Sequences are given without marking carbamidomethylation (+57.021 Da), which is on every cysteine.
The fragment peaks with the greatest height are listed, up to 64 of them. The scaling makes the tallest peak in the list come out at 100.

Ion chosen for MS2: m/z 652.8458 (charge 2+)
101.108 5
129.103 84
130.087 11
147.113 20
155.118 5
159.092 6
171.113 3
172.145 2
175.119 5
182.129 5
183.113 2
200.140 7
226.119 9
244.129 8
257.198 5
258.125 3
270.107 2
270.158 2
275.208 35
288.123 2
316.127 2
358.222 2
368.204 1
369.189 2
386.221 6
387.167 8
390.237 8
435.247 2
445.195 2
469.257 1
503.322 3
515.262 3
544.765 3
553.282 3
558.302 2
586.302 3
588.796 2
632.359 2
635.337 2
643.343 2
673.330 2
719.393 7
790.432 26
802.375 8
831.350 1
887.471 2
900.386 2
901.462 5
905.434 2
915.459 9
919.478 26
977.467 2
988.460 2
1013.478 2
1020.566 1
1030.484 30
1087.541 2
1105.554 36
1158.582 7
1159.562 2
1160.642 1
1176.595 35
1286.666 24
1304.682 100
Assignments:
mz,ion
147.113,y1+
275.208,y2+
390.237,y3+
503.322,y4+
632.359,y5+
719.393,y6+
790.432,y7+
919.478,y8+
1105.554,y9+
553.282,y9++
1176.595,y10+
588.796,y10++
200.140,b2+
386.221,b3+
515.262,b4+
586.302,b5+
673.330,b6+
802.375,b7+
915.459,b8+
1030.484,b9+
1158.582,b10+
129.103,y1-H2O+
130.087,y1-NH3+
257.198,y2-H2O+
901.462,y8-H2O+
1087.541,y9-H2O+
544.765,y9-NH3++
1159.562,y10-NH3+
182.129,b2-H2O+
183.113,b2-NH3+
368.204,b3-H2O+
369.189,b3-NH3+
101.108,a1+
172.145,a2+
358.222,a3+
558.302,a5+
1304.682,precursor+
244.129,internal-DK
258.125,internal-AW
316.127,internal-WE
387.167,internal-AWE
445.195,internal-SEID
159.092,Imm-W
Likeliest peptide: KAWEASEIDKK
Confidence: firm
Modified residues: none | Explained intensity: 88% | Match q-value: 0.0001 | Protein: Large ribosomal subunit protein eL14 domain-containing protein (BJF96_g8771, A0A2J8E1S0) | Protein's organism: Verticillium dahliae | Observed mass: 1303.677 Da | Order not fixed by the main ion series: none

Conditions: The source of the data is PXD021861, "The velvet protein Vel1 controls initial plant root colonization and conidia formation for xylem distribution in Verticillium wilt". Source organism: Verticillium dahliae JR2. Experimental condition: strain: JR2; material: mycelium; medium: potato dextrose medium; time: 72 h growth; extract: GFP-Trap affinity pull-down. The peptides result from digestion with trypsin. MS/MS acquired on Q Exactive HF. Fragments with a clear isotope pattern were recalculated as singly charged ions.